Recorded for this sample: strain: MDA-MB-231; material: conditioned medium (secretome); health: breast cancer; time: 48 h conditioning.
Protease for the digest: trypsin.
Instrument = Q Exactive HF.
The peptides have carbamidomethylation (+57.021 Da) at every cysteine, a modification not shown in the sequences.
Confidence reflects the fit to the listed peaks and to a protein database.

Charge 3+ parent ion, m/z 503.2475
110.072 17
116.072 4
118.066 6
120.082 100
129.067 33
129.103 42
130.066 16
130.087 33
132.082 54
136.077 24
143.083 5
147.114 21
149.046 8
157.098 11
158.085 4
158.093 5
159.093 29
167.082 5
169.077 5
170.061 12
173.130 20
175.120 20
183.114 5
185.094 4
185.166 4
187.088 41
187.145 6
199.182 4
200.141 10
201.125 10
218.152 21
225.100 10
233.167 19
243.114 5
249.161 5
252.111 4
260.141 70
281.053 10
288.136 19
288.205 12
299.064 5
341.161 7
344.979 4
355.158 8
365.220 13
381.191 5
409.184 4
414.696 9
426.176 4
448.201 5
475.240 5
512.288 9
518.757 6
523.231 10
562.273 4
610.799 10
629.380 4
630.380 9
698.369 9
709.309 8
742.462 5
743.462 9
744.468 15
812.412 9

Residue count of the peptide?
12 residues in total.

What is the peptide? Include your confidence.
- TWPSSHNWFFAK [99%]

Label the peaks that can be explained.
mz,ion
110.072,imm(H)
120.082,imm(F)
129.103,y1-H2O
130.087,y1-NH3
147.114,y1
157.098,int PS-CO
159.093,imm(W)
167.082,int PS-H2O
183.114,y3²⁺
185.094,int PS
200.141,y2-H2O
201.125,y2-NH3
218.152,y2
225.100,int SH
252.111,int HN
260.141,a2
288.136,b2
365.220,y3
409.184,int PSSH
426.176,int SSHN
448.201,int NWF
475.240,y7²⁺
512.288,y4
518.757,y8²⁺
523.231,int PSSHN
562.273,y9²⁺
610.799,y10²⁺
698.369,y5
709.309,int PSSHNW
812.412,y6

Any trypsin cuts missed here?
It has none.

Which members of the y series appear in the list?
y1, y2, y3, y4, y5, y6, y7, y8, y9 and y10.

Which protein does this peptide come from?
Protein CREG1 (CREG1, O75629), residues 180 to 191.